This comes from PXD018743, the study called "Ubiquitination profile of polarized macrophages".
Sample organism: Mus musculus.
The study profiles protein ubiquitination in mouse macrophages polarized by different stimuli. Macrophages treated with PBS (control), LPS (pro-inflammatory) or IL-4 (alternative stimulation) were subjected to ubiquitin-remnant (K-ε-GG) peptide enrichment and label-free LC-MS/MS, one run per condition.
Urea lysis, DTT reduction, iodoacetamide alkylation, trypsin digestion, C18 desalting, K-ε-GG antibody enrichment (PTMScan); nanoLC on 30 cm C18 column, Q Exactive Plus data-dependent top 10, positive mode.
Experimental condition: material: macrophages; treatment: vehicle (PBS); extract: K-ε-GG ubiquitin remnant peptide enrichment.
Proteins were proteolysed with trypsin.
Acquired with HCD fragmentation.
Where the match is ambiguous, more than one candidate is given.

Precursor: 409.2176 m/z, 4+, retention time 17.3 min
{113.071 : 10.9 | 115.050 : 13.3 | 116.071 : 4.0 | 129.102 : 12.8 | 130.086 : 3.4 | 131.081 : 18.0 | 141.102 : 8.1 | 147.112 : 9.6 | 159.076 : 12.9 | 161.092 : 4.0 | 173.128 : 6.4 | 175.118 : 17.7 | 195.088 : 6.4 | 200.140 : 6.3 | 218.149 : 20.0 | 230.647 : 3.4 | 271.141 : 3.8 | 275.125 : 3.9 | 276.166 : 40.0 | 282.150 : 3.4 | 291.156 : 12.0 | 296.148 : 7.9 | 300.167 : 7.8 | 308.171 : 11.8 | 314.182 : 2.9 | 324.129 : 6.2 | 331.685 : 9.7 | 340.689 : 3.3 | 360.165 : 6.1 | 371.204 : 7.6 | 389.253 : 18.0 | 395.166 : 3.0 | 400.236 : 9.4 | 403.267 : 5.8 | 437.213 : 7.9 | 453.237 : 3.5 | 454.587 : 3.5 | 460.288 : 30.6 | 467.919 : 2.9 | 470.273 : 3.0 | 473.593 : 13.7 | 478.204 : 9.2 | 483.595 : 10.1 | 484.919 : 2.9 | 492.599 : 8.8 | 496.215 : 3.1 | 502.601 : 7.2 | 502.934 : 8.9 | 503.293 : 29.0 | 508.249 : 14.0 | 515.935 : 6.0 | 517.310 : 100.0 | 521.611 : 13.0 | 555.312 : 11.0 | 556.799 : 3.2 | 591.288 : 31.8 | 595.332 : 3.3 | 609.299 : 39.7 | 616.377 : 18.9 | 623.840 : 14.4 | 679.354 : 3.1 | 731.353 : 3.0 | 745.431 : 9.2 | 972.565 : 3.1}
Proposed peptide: ASTQHHQVK[+114.0429]NLTR
Match confidence: secure, 99%
Also possible: -
Modifications: a diglycine remnant of ubiquitin on K9
Chemical formula: C67H112N26O22
Share of listed intensity explained: 27%
Cleavages seen: 10 of 12
Source protein: Guanine nucleotide-binding protein-like 3-like protein (Gnl3l, Q6PGG6)
Measured neutral mass: 1632.841 Da
Residues whose order the peaks leave open: T3-Q4, Q7-V8
Annotation: 276.166 (y2+) | 503.293 (y4+) | 131.081 (a2+) | 389.253 (y3+) | 175.118 (y1+) | 623.840 (y9++) | 521.611 (y12+++) | 159.076 (b2+) | 555.312 (y8++) | 745.431 (y5+) | 492.599 (y11+++) | 679.354 (y10-NH3++) | 972.565 (y7+) | 470.273 (internal QVK[+114.0429])